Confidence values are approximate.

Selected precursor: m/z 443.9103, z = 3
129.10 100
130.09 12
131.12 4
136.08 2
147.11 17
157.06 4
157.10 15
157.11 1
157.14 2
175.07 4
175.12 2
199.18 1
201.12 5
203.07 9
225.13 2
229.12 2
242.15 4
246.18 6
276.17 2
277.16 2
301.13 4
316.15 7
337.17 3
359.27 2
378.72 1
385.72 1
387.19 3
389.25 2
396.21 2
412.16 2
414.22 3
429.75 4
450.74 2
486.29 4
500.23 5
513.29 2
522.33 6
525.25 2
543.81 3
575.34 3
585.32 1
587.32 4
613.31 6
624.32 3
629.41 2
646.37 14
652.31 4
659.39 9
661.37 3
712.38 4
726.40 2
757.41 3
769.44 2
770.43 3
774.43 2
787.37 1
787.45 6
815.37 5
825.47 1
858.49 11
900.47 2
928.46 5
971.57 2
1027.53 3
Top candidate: GVSDLAQHYLVK
Probability: 99%
Modified residues: none; Chemical formula: C60H96N16O18; Precursor mass error: +0.2 ppm; Cleavages seen: 10 of 11; Organism: Trichoplusia ni; Measured neutral mass: 1328.709 Da; Residues whose order the peaks leave open: G1-V2
Peak identities: {"a(2)": 129.10, "y(1)-17": 130.09, "imm. Y": 136.08, "y(1)": 147.11, "b(2)": 157.10, "internal SD-28": 175.07, "internal DL-28": 201.12, "internal SD": 203.07, "internal DL": 229.12, "y(2)": 246.18, "internal YL": 277.16, "internal HY": 301.13, "internal SDL": 316.15, "internal AQH": 337.17, "y(3)": 359.27, "y(6)-17^2+": 385.72, "internal SDLA": 387.19, "internal HYL": 414.22, "y(7)^2+": 429.75, "y(8)^2+": 486.29, "internal AQHY": 500.23, "internal HYLV": 513.29, "y(4)": 522.33, "y(9)^2+": 543.81, "y(10)^2+": 587.32, "y(5)": 659.39, "y(6)-17": 770.43, "y(6)": 787.45, "y(7)": 858.49, "y(8)": 971.57}

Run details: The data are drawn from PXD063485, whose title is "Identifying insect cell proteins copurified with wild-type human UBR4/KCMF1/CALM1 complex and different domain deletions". Source organism: Trichoplusia ni. Experimental condition: strain: High Five cells; material: purified recombinant human UBR4/KCMF1/CALM1 complex with copurified insect proteins; extract: HisTrap affinity and size-exclusion purification. Proteins were cut into peptides with trypsin. Run on Orbitrap Exploris 480, fragmented with HCD.